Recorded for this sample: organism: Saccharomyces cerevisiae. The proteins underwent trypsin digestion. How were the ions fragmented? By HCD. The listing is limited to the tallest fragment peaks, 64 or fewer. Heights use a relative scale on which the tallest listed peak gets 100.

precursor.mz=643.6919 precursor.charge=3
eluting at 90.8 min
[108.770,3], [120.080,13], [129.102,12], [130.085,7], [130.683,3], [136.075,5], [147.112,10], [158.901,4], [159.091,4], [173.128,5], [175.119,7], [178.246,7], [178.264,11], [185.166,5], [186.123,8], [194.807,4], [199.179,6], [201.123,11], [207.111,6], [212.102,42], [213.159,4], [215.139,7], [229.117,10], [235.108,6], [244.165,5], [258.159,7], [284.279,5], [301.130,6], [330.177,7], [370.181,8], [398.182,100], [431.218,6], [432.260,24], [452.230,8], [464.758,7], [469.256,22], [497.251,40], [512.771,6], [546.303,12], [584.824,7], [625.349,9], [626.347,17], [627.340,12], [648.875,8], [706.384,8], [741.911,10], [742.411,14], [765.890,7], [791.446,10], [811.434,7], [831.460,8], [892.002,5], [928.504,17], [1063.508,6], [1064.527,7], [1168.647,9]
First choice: FSIVADKPLFHLVNNSK (high)
Elemental formula: C90H141N23O24 | Calculated monoisotopic mass: 1928.0520 Da | Precursor error: +1.0 ppm | Intensity explained: 22% | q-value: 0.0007 | Order taken from the database: F1-S2, I3-V4, P8-F10, H11-N14, N15-S16
Annotation: imm F 120.080, y1-H2O 129.102, y1-NH3 130.085, y1 147.112, a2 207.111, b2 235.108, b3-H2O 330.177, y10(2+) 584.824, y11(2+) 648.875, y12(2+) 706.384, y13(2+) 741.911, y13(2+) 13C 742.411, b14(2+) 791.446, y7 811.434, y10 1168.647